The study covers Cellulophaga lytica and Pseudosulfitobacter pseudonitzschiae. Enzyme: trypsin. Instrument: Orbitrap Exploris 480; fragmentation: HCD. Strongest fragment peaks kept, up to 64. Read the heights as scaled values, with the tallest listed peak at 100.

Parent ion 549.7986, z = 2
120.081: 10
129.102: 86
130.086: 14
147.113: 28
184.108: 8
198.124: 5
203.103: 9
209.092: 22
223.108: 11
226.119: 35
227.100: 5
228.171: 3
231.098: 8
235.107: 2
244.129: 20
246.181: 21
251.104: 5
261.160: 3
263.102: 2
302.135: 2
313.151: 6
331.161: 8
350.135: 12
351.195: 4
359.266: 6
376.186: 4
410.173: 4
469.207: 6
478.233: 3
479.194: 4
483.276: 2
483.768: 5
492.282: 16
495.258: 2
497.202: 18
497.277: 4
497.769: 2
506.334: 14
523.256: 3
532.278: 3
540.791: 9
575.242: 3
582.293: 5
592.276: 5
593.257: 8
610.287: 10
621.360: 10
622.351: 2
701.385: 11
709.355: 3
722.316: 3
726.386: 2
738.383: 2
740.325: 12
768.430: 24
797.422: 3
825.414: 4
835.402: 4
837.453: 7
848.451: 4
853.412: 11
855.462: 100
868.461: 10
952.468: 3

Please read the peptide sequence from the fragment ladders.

Taking the precursor at m/z 549.7986 with its charge of 2+, we get a neutral mass of 1097.583 Da.

From a start of water plus a proton (19.018), the y ions read from the C-terminal end:
y1 147.113: +128.095 = K
y2 246.181: +99.068 = V
y3 359.266: +113.085 = L/I
y4 506.334: +147.068 = F
y5 621.360: +115.026 = D
y6 768.430: +147.070 = F
y7 855.462: +87.032 = S
Gap from the last y ion to MH+: 243.13 = a gap that may be D + K, or R + S (this step gives no order)

b ions read from the N-terminal end; the starting point is a proton (1.007):
b2 244.129: +243.122 = a gap that may be D + K, or R + S (this step gives no order)
b3 331.161: +87.032 = S
b4 478.233: +147.072 = F
b5 593.257: +115.024 = D
b6 740.325: +147.068 = F
b7 853.412: +113.087 = L/I
Subtract the last b ion from the whole peptide (MH+, less water): 227.17 = a gap that may be K + V (this step gives no order)

Combined: [243.122]SFDFLVK. These steps give only the mass of each gap. Read L as L or I.

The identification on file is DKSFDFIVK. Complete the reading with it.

- DK: calculated 243.122, observed 243.122
Its calculated mass is 1097.576 Da, and the precursor gives 1097.583.

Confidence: 99%
Assignments:
147.113  y1
246.181  y2
359.266  y3
506.334  y4
621.360  y5
768.430  y6
855.462  y7
492.282  y8++
244.129  b2
331.161  b3
478.233  b4
593.257  b5
740.325  b6
853.412  b7
129.102  y1-H2O
130.086  y1-NH3
228.171  y2-H2O
837.453  y7-H2O
483.276  y8-H2O++
483.768  y8-NH3++
226.119  b2-H2O
227.100  b2-NH3
313.151  b3-H2O
575.242  b5-H2O
722.316  b6-H2O
835.402  b7-H2O
825.414  a7
540.791  precursor-H2O++
235.107  int SF
261.160  int FI
263.102  int FD
350.135  int SFD
376.186  int DFI
410.173  int FDF
497.202  int SFDF
523.256  int FDFI
120.081  imm F
Likely also present: TEAAMTFLSK [z=2] - b2 231.098, b3 302.135, y6 726.386, y7 797.422, y8 868.461